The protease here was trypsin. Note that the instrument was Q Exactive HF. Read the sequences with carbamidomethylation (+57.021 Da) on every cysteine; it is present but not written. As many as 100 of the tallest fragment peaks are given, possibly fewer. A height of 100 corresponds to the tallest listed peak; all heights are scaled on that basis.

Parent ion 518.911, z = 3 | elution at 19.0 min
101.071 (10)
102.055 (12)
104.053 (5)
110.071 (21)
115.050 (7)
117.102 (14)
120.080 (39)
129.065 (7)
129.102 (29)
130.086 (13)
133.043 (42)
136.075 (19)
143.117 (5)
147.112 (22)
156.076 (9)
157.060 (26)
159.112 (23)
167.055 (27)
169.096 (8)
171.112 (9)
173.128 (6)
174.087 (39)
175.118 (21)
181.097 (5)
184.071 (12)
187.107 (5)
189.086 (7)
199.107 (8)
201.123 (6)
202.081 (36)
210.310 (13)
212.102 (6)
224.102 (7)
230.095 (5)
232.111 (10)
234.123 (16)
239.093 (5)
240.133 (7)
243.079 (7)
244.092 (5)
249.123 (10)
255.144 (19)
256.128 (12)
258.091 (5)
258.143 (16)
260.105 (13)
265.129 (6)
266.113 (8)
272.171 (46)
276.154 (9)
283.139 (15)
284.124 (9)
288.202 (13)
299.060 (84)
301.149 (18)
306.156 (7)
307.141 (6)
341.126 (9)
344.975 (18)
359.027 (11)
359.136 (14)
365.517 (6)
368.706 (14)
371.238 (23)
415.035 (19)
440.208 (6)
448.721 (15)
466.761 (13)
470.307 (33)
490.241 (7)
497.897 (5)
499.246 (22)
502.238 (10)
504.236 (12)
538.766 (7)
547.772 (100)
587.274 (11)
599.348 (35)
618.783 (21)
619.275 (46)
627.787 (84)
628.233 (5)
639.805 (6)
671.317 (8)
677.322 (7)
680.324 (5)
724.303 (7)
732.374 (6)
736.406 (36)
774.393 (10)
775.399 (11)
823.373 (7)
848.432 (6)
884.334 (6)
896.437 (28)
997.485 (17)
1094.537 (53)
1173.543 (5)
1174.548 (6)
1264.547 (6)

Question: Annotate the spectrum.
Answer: immonium E = 102.06 | immonium H = 110.07 | immonium C(cam) = 133.04 | internal SV-28 = 159.11 | internal SV-18 = 169.10 | internal PT-28 = 171.11 | a2 = 174.09 | y1 = 175.12 | internal PT-18 = 181.10 | b2-18 = 184.07 | internal SV = 187.11 | internal PT = 199.11 | b2 = 202.08 | internal CP-28 = 230.10 | internal VC-28 = 232.11 | y2-17 = 255.14 | internal CP = 258.09 | internal VC = 260.11 | y2 = 272.17 | b3-18 = 283.14 | b3-17 = 284.12 | b3 = 301.15 | internal CPT-18 = 341.13 | internal CPT = 359.14 | y6(2+) = 368.71 | y3 = 371.24 | y7-17(2+) = 440.21 | y7(2+) = 448.72 | y4 = 470.31 | y8-18(2+) = 490.24 | y8(2+) = 499.25 | y9-18(2+) = 538.77 | y9(2+) = 547.77 | y5 = 599.35 | y10-18(2+) = 618.78 | y10-17(2+) = 619.28 | y10(2+) = 627.79 | y11(2+) = 677.32 | internal PTCHEV = 724.30 | y6 = 736.41 | y7 = 896.44 | y8 = 997.49 | y9 = 1094.54

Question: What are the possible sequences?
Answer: NSVCPTCHEVVPR
Probability: 0.99

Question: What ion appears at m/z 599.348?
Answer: That peak, m/z 599.348, is y5: the last 5 residues (EVVPR), charge 1+.

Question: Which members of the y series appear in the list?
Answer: y1, y2, y3, y4, y5, y6, y7, y8, y9, y10 and y11.

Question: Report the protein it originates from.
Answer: E3 ubiquitin-protein ligase (LOC116300628, A0A6P8IF89, Actinia tenebrosa), residues 59 to 71.

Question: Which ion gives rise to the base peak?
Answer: Identity of m/z 547.772: y9(2+) - the last 9 residues (PTCHEVVPR), charge 2+.